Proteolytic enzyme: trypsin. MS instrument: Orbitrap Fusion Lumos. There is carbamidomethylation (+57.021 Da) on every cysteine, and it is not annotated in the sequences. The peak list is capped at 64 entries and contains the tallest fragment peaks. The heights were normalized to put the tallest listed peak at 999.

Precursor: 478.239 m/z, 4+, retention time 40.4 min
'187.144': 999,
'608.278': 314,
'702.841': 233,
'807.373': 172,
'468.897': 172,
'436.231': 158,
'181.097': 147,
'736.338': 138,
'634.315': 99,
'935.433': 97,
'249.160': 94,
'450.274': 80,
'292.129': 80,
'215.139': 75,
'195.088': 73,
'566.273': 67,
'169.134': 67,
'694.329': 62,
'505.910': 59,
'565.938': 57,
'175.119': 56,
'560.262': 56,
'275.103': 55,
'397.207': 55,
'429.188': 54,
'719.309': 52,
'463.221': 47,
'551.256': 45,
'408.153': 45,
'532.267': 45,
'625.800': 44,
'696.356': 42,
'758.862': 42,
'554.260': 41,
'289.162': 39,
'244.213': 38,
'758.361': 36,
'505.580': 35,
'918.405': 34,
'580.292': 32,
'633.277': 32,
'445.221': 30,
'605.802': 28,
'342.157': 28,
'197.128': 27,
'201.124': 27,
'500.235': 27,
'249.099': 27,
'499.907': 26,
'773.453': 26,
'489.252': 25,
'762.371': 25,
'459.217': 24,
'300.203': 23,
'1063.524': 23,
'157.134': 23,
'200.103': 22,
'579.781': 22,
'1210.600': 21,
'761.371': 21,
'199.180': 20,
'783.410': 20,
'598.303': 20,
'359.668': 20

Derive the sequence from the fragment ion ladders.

The precursor m/z of 478.239 at charge 4+ translates to a neutral mass of 1908.927 Da.

The y series is read from the C-terminus and starts from water plus a proton (19.018):
y1 175.119: +156.101 = R
y2 289.162: +114.043 = N
y3 436.231: +147.069 = F
y4 551.256: +115.025 = D
y5 608.278: +57.022 = G
y6 736.338: +128.060 = Q
y7 807.373: +71.035 = A
y8 935.433: +128.060 = Q
y9 1063.524: +128.091 = K
y10 1210.600: +147.076 = F
From: last y ion; to: whole peptide (MH+); difference: 699.33 = a stretch of undetermined residues

Reading, N- to C-terminus: [gap 699.33]FKQAQGDFNR (unresolved stretches are given as masses).

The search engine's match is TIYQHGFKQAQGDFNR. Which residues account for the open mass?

699.33 Da is TIYQHG, whose residues add up to 699.334.
The peptide's calculated mass is 1908.923 Da.

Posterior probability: 99%
Fragment matches:
y_1	175.119
a_2	187.144
internal HG	195.088
b_2-H2O	197.128
internal QA	200.103
b_2	215.139
y_2	289.162
internal YQ	292.129
b_6-NH3^2	342.157
y_6-H2O^2	359.668
internal YQH	429.188
y_3	436.231
y_8-H2O^2	459.217
y_12^3	468.897
y_9^2	532.267
y_4	551.256
y_14^3	565.938
y_14^3 M+1	566.273
y_10^2	605.802
y_5	608.278
y_11-NH3^2	625.800
y_11^2	634.315
y_12-NH3^2	694.329
y_12^2	702.841
y_6-NH3	719.309
y_6	736.338
y_13-NH3^2	758.361
y_13-NH3^2 M+1	758.862
y_7	807.373
y_8-NH3	918.405
y_8	935.433
y_9	1063.524
y_10	1210.600